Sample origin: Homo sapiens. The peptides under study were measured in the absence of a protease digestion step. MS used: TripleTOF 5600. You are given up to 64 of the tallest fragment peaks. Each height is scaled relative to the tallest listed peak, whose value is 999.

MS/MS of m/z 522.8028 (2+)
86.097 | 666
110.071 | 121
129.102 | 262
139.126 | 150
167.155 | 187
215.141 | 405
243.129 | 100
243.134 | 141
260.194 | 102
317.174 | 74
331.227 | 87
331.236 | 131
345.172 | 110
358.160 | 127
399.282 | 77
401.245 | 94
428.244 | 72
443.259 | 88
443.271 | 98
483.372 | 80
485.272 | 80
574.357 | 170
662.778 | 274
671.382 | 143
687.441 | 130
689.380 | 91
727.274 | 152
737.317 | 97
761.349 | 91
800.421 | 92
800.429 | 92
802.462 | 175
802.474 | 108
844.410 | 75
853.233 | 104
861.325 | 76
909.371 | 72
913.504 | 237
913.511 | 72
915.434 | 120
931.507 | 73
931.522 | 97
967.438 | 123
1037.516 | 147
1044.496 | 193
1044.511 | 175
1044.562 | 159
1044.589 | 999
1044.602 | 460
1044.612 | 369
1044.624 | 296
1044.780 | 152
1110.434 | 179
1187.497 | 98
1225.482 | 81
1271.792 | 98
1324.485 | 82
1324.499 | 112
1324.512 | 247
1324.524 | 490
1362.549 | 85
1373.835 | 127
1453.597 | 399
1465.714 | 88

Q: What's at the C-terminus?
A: That is leucine or isoleucine (L/I).

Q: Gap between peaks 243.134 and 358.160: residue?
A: The interval measures 115.026 and matches aspartate (D), residue mass 115.027.

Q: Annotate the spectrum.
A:
260.194	y2
331.236	y3
574.357	y5
687.441	y6
802.462	y7
931.507	y8
243.134	b2
358.160	b3
913.504	b8
428.244	y4-H2O
215.141	a2
1044.589	parent
443.259	internal KDAK
86.097	imm. L/I

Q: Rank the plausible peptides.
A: {"LEDLKDAKL": "99%"}

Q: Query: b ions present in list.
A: b2, b3 and b8.

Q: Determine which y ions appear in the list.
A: y2, y3, y5, y6, y7 and y8.

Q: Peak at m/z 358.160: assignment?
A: The annotation at m/z 358.160 is b3, which stands for the first 3 residues (LED), charge 1+.

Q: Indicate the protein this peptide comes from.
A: SWI/SNF-related matrix-associated actin-dependent regulator of chromatin subfamily A containing DEAD/H box 1 (SMARCAD1, Q9H4L7), residues 154 to 162.